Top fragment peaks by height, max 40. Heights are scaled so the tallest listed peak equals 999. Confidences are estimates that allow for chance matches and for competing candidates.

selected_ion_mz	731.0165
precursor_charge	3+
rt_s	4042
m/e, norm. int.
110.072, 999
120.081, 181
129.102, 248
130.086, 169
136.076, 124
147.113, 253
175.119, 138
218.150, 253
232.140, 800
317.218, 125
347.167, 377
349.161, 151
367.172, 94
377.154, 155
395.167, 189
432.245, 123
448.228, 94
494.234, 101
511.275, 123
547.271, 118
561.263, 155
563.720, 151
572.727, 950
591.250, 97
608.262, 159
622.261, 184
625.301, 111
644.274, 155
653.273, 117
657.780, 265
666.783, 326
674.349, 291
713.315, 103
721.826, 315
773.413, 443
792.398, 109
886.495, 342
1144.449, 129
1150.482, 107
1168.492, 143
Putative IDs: {"EAGHVDGPEEFHLVIVDN[Deamidated]GR": 0.99}
Calculated mass: 2190.0342 Da | Mass error: -3.0 ppm | Share of listed intensity explained: 52% | Cleavages seen: 10 of 19 | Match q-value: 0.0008 | Neutral mass: 2190.028 Da | Order not fixed by the main ion series: E1-H4, D6-F11, V16-D17
Explained peaks:
  175.119 y1
  232.140 y2
  347.167 y3
  561.263 y5
  674.349 y6
  773.413 y7
  886.495 y8
  395.167 b4
  494.234 b5
  1168.492 b11
  653.273 b12 2+
  377.154 b4-H2O
  591.250 b6-H2O
  1150.482 b11-H2O
  644.274 b12-H2O 2+
  367.172 a4
  110.072 immonium H
  120.081 immonium F

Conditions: The peptides result from digestion with trypsin. The peptide ions were fragmented by HCD; the mass spectrometer was Q Exactive HF.